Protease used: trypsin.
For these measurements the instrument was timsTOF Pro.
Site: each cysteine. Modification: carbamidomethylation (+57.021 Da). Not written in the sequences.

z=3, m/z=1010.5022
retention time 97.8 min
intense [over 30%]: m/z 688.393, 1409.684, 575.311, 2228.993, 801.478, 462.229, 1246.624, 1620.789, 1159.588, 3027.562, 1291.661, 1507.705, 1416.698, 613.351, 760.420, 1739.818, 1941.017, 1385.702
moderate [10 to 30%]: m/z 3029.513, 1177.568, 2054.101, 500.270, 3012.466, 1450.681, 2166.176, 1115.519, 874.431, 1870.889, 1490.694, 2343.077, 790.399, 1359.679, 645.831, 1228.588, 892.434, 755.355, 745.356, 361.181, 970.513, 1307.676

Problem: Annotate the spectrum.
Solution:
361.181,y3 +DAR
462.229,y4 +T
575.311,y5 +L
688.393,y6 +L
801.478,y7 +L
1159.588,y10 +DNE
1246.624,y11 +S
1409.684,y12 +Y
790.399,y14^2 +GL
1739.818,y15 +C
500.270,b5
613.351,b6 +L
760.420,b7 +F
1177.568,b11
1450.681,b13 +LC
1507.705,b14 +G
1620.789,b15 +L
1870.889,b17 +YS
2228.993,b20 +DNE

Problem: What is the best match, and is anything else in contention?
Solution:
1. IGLSELFDSTNLCGLYSDNELLLTDAR (0.99)

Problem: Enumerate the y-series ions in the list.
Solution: y3, y4, y5, y6, y7, y10, y11, y12, y14 and y15.

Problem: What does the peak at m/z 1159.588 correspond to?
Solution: The identity of the m/z 1159.588 peak is y10: the last 10 residues (DNELLLTDAR), charge 1+.

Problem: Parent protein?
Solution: Serpin peptidase inhibitor, clade G (C1 inhibitor), member 1 (LOC115191959, A0A673Y844, Salmo trutta), residues 529 to 555.